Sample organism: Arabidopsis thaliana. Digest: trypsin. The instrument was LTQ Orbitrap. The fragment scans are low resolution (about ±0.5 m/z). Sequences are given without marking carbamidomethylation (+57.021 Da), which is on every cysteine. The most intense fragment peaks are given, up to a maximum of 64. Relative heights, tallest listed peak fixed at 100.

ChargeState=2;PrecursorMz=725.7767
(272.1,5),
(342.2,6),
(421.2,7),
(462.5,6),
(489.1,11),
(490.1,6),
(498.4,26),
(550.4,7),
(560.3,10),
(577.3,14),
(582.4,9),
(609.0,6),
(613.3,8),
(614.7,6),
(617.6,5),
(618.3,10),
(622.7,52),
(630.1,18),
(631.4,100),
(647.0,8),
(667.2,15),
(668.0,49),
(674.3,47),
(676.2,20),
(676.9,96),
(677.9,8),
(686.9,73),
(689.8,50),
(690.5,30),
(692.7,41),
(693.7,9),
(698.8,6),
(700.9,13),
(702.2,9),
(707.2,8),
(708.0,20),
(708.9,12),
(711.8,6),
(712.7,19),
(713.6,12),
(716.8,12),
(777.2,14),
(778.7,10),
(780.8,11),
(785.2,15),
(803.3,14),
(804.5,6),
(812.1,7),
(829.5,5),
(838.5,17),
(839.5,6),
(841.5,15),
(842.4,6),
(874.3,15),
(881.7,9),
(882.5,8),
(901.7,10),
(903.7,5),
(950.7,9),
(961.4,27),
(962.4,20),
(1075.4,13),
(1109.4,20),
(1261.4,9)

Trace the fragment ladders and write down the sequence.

Taking the precursor at m/z 725.7767 with its charge of 2+, we get a neutral mass of 1449.539 Da.

Here is the y series, read from the C-terminus and starting from water plus a proton (19.018):
y2 342.2: +323.2 = a gap that could be C(+57.02) + Y, or H + W
y3 489.1: +146.9 = F
y5 674.3: +185.2 = a gap that could be A + N, or G + K/Q
y6 803.3: +129.0 = E
y7 874.3: +71.0 = A
y8 961.4: +87.1 = S
y9 1075.4: +114.0 = N
y10 1261.4: +186.0 = W
Going from the last y ion to the whole peptide (MH+): 189.1 = residues left unassigned

b series, N-terminal end first, starting from the mass of a proton (1.007):
b? 577.3: +576.3 = residues left unassigned
b? 777.2: +199.9 = a gap that could be A + E, or L/I + S, or T + V
b? 962.4: +185.2 = a gap that could be A + N, or G + K/Q
b? 1109.4: +147.0 = F
The gap from the last b ion to the whole peptide (MH+, less water) is 323.1, which corresponds to a gap that could be C(+57.02) + Y, or H + W

These steps get as far as [189.1]WNSAE[185.2]F[323.2], leaving the gaps open.

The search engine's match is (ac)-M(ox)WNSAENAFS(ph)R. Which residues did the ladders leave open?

189.1 = (ac)-M(ox) (calculated 189.046)
185.2 = NA (calculated 185.080)
323.2 = S(ph)R (calculated 323.099)
Calculated mass 1449.538 Da; observed 1449.539 Da.

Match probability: 0.99
Peak labels: y2 +S(ph)R = 342.2, y3 +F = 489.1, y5 +NA = 674.3, y6 +E = 803.3, y7 +A = 874.3, y8 +S = 961.4, y9 +N = 1075.4, y10 +W = 1261.4, y10^2+ = 631.4, b4 = 577.3, b6 +AE = 777.2, b8 +NA = 962.4, b9 +F = 1109.4, y10-H3PO4^2+ = 582.4, y4 or b4-NH3 = 560.3, prec-H3PO4^2+ = 676.9, prec-H2O^2+ = 716.8